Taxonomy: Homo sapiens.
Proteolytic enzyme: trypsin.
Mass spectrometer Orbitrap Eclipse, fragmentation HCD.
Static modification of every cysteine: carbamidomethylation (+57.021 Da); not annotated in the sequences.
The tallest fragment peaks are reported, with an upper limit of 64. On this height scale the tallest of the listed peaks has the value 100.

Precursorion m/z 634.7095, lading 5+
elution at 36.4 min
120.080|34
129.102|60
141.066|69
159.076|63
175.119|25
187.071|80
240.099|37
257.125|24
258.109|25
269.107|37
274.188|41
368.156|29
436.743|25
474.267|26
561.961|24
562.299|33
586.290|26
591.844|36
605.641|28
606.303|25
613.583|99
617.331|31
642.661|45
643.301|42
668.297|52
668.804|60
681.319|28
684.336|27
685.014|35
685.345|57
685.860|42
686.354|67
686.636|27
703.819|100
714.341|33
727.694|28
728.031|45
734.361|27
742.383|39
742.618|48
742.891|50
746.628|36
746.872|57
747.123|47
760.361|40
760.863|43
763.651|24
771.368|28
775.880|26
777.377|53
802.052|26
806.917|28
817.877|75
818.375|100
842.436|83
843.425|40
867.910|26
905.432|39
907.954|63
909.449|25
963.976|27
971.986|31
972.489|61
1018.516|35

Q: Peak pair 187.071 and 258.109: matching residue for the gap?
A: A difference of 71.038 is observed; it matches alanine (A), residue mass 71.037.

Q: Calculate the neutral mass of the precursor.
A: (m/z − 1.00728) × 5 = 3168.511 Da.

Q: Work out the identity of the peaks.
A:
- 175.12: y1
- 274.19: y2
- 474.27: y4
- 777.38: y7
- 905.43: y8
- 1018.52: y9
- 617.33: y11²⁺
- 685.86: y12²⁺
- 806.92: y14²⁺
- 842.44: y15²⁺
- 561.96: y15³⁺
- 907.95: y16²⁺
- 605.64: y16³⁺
- 971.99: y17²⁺
- 187.07: b2
- 258.11: b3
- 714.34: b7
- 240.10: b3-H2O
- 159.08: a2
- 562.30: y15³⁺ 13C
- 972.49: y17²⁺ 13C

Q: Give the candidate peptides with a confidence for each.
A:
#1 ADAEKAQEQQQQMAELHSKLQSSEAEVR [0.99]

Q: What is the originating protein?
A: Ribosome-binding protein 1 (RRBP1, Q9P2E9), residues 903 to 930.

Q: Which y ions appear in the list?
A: y1, y2, y4, y7, y8, y9, y11, y12, y14, y15, y16 and y17.